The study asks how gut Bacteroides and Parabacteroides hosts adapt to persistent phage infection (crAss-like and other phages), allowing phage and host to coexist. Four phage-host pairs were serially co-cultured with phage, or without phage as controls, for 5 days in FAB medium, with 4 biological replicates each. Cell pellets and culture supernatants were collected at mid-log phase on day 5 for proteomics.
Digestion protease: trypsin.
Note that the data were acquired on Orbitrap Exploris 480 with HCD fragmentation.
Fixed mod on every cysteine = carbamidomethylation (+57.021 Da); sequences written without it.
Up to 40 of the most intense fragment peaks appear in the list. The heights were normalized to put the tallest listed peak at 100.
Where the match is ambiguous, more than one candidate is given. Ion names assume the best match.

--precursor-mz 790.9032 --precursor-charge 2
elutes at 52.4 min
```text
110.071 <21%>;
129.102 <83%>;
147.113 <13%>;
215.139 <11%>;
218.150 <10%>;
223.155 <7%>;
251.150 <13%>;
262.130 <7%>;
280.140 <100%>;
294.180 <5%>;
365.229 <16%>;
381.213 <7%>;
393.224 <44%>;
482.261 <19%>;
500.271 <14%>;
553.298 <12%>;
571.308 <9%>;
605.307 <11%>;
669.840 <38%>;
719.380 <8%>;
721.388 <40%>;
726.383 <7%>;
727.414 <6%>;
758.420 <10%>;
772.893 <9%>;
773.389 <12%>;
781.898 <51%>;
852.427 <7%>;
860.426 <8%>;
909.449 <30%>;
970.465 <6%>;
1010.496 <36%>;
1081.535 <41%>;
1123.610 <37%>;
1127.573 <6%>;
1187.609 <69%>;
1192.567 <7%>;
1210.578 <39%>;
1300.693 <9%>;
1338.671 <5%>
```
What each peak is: y1-H2O 129.102; y1 147.113; a2 215.139; y2 294.180; y3 381.213; y4 482.261; b4 500.271; y5 553.298; b5 571.308; y13²⁺ 669.840; y7 721.388; y14²⁺ 726.383; parent-H2O²⁺ 781.898; y8 852.427; b8 860.426; y9 909.449; y10 1010.496; y11 1081.535; y12-H2O 1192.567; y12 1210.578; y13 1338.671
Match: ELKEATGMPAATSFK
Reliability: 99%
Chemical formula: C69H113N17O23S | Share of listed intensity explained: 55% | Bonds covered: 13 of 14 | Neutral mass: 1579.792 Da
Probably mixed in: AAHLPEQM(+15.99)IQNIAK [z=2] - y2 218.150; b3 280.140; b4 393.224; y10 1187.609; y11 1300.693